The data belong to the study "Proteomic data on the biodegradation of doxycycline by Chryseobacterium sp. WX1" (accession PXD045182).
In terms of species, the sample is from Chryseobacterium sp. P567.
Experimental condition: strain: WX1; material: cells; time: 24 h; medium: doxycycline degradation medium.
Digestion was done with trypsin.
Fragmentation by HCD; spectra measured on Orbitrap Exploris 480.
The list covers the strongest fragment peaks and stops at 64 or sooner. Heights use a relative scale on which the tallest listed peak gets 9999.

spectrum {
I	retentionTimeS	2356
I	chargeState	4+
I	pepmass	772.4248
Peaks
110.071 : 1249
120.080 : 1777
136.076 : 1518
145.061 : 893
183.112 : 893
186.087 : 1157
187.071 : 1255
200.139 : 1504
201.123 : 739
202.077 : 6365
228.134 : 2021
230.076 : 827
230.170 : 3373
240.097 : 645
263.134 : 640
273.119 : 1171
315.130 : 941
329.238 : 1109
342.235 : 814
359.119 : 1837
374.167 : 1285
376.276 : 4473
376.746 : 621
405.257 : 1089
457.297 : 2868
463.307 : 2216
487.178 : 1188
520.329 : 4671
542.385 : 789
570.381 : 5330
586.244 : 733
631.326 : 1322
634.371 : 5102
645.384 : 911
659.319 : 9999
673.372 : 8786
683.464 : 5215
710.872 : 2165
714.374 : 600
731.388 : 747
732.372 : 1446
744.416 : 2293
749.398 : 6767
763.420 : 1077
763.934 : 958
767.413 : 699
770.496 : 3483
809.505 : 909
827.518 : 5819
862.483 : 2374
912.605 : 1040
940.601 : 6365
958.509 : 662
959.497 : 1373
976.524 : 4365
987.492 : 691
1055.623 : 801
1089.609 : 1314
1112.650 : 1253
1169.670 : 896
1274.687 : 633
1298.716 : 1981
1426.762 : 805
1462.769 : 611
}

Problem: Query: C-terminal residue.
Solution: It is lysine (K).

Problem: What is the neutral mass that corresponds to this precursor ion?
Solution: Using (m/z − 1.00728) × 4, the mass is 3085.670 Da.

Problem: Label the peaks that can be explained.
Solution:
- y1, 376.276
- y2, 463.307
- y3, 520.329
- y4, 634.371
- y5, 749.398
- y6, 862.483
- y7, 976.524
- y8, 1089.609
- y10, 1274.687
- y12, 1462.769
- b1, 329.238
- b2, 457.297
- b3, 570.381
- b4, 683.464
- b5, 770.496
- b6, 827.518
- b7, 940.601
- b8, 1055.623
- b9, 1112.650
- b10, 1169.670
- b11, 1298.716
- b12, 1426.762
- y5-H2O, 731.388
- y5-NH3, 732.372
- y7-H2O, 958.509
- b6-H2O, 809.505
- a3, 542.385
- a7, 912.605
- internal-SG, 145.061
- internal-LS-H2O, 183.112
- internal-GQ, 186.087
- internal-GE, 187.071
- internal-QV-CO, 200.139
- internal-LS, 201.123
- internal-QV, 228.134
- internal-DN, 230.076
- internal-SGQ, 273.119
- internal-GEQ, 315.130
- internal-N[Deamidated]GGE, 359.119
- internal-TSGQ, 374.167
- intact tag, 230.170

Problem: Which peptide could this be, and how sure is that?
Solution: [TMT6plex]-VQILSGLN[Deamidated]GGEQVVTSGQINLDNGSK[TMT6plex] (98%)

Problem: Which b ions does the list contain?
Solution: b1, b2, b3, b4, b5, b6, b7, b8, b9, b10, b11 and b12.

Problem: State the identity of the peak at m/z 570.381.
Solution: You are looking at b3 at m/z 570.381, which corresponds to the first 3 residues (VQI), charge 1+.

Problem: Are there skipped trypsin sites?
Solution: None were missed.